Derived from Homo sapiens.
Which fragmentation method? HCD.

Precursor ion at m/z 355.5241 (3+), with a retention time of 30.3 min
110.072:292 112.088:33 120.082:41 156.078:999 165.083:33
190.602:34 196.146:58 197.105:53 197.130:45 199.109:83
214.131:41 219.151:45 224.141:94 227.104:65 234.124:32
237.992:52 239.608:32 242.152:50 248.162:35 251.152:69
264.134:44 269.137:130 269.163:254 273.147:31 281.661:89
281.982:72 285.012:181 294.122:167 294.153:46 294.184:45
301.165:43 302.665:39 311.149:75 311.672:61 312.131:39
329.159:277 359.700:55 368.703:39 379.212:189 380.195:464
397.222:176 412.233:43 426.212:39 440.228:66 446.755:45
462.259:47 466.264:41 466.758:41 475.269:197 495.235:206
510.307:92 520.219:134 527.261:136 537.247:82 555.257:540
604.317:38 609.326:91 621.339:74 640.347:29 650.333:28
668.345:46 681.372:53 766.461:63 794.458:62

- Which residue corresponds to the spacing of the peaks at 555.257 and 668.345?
  The difference is 113.088, which corresponds to leucine or isoleucine (L/I), residue mass 113.084.

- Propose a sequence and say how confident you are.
  * DGRPEIQLH	99%

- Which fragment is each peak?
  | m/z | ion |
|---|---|
| 110.072 | immonium H |
| 112.088 | immonium R-NH3 |
| 156.078 | y1 |
| 165.083 | b3(2+) |
| 190.602 | y3-NH3(2+) |
| 199.109 | int(PE-CO) |
| 214.131 | int(GR) |
| 227.104 | int(PE) |
| 242.152 | int(IQ) |
| 251.152 | y2-H2O |
| 269.163 | y2 |
| 301.165 | a3 |
| 311.149 | b3-H2O |
| 312.131 | b3-NH3 |
| 329.159 | b3 |
| 359.700 | y6-H2O(2+) |
| 368.703 | y6(2+) |
| 379.212 | y3-H2O |
| 380.195 | y3-NH3 |
| 397.222 | y3 |
| 426.212 | b4 |
| 440.228 | int(GRPE) |
| 446.755 | y7(2+) |
| 466.264 | y8-H2O(2+) |
| 466.758 | y8-NH3(2+) |
| 475.269 | y8(2+) |
| 510.307 | y4 |
| 527.261 | a5 |
| 537.247 | b5-H2O |
| 555.257 | b5 |
| 621.339 | y5-H2O |
| 640.347 | a6 |
| 650.333 | b6-H2O |
| 668.345 | b6 |